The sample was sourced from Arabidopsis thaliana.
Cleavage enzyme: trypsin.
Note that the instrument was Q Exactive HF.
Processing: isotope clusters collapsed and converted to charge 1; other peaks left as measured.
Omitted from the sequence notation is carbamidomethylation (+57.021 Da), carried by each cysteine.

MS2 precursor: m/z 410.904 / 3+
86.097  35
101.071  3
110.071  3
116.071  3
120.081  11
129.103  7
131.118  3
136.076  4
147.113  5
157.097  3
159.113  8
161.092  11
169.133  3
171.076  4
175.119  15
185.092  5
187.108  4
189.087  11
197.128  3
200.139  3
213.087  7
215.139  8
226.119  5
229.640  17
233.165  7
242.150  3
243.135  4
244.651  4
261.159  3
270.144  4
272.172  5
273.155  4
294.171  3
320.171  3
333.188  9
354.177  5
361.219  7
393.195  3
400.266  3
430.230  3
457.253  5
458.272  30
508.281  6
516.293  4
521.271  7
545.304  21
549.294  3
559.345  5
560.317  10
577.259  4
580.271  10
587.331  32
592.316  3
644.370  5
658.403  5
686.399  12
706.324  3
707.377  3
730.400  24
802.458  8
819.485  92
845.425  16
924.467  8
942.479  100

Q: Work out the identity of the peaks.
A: 136.076: immonium Y; 175.119: y1; 229.640: y4(2+); 273.155: y5(2+); 294.171: b5(2+); 320.171: b2; 361.219: y3; 458.272: y4; 516.293: b4; 545.304: y5; 587.331: b5; 644.370: y6; 658.403: a6; 686.399: b6

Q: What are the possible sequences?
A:
1. YRPVAVSPSVR [secure]

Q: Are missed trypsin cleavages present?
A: The peptide contains none.

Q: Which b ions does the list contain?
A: b2, b4, b5 and b6.

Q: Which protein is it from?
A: Methylcrotonoyl-CoA carboxylase subunit alpha, mitochondrial (MCCA, Q42523), residues 395 to 405; it is shared, with other genes numbering 2.

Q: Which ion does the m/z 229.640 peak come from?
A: The peak at m/z 229.640 belongs to y4(2+), i.e. the last 4 residues (PSVR), charge 2+.